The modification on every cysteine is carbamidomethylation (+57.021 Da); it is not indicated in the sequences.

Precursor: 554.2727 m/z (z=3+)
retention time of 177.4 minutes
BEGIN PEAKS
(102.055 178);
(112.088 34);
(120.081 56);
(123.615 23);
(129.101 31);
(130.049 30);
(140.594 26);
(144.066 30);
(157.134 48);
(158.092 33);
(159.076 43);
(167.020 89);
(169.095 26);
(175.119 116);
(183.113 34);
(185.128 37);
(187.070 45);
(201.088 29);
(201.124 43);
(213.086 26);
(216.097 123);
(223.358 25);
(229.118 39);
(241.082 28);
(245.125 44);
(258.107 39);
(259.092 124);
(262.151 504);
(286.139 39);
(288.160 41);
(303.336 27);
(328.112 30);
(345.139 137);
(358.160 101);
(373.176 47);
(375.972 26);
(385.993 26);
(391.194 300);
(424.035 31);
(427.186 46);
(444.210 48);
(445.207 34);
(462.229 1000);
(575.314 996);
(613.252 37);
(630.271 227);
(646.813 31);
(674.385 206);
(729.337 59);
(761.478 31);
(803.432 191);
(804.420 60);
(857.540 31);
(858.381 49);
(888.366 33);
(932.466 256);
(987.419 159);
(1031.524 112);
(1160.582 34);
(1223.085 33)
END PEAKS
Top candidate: ADVSQEVEEVLAESR
Probability: 99%
Molecular formula: C68H113N19O29
Error: +0.7 ppm
Backbone bonds with an ion: 13 of 14
Taxon: Homo sapiens
Observed mass: 1659.796 Da
Order taken from the database: A1-D2
Peak assignments: 102.055: imm. E, 112.088: imm. R-NH3, 157.134: internal LA-CO, 158.092: y1-NH3, 159.076: a2, 175.119: y1, 185.128: internal LA, 187.070: b2, 201.088: internal AE, 201.124: internal EV-CO, 216.097: internal SQ, 229.118: internal EV, 241.082: internal EE-H2O, 245.125: y2-NH3, 258.107: internal QE, 259.092: internal EE, 262.151: y2, 286.139: b3, 288.160: y5^2+, 345.139: internal SQE, 358.160: internal EVE, 373.176: b4, 391.194: y3, 444.210: internal VSQE, 445.207: y4-NH3, 462.229: y4, 575.314: y5, 613.252: b6-NH3, 630.271: b6, 674.385: y6, 729.337: b7, 803.432: y7, 858.381: b8, 932.466: y8, 987.419: b9, 1031.524: y9, 1160.582: y10

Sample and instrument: In terms of species, the sample is from Homo sapiens. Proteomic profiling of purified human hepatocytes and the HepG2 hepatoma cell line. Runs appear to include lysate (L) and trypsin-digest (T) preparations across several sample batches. Sample conditions: method: Q Exactive, LC-MS/MS. Digestion enzyme: trypsin. The method of fragmentation was HCD.